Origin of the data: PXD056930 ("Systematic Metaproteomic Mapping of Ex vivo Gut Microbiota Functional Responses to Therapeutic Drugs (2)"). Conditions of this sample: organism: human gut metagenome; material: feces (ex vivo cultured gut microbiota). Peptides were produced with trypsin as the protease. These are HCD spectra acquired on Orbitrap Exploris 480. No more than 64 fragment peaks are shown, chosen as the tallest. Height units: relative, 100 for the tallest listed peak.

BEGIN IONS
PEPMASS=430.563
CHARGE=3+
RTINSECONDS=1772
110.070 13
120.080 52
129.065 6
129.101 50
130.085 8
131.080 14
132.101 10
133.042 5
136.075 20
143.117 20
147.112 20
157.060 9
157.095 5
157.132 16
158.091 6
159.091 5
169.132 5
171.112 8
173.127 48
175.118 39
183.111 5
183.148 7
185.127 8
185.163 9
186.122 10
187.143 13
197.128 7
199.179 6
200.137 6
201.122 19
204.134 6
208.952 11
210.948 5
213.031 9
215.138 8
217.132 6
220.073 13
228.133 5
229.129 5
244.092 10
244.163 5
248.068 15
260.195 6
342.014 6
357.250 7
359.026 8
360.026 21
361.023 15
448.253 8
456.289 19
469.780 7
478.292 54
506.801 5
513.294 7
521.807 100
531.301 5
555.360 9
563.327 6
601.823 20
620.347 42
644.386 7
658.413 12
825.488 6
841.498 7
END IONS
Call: SC[Carbamidomethyl]SPFRVPIAR 99%
Formula: C56H92N18O15S
Calculated monoisotopic mass: 1288.6710 Da
Observed mass: 1288.667 Da
Peptide ends: one end was not made by the enzyme
Stretches of unproven order: P4-R6, P8-A10
What each peak is: y1 = 175.118 | y4 = 456.289 | y5 = 555.360 | y8^2 = 478.292 | y9^2 = 521.807 | y10^2 = 601.823 | b2 = 248.068 | y1-NH3 = 158.091 | y2-NH3 = 229.129 | y7-NH3 = 841.498 | y8-NH3^2 = 469.780 | y9-NH3^2 = 513.294 | a2 = 220.073 | immonium F = 120.080 | immonium C(cam) = 133.042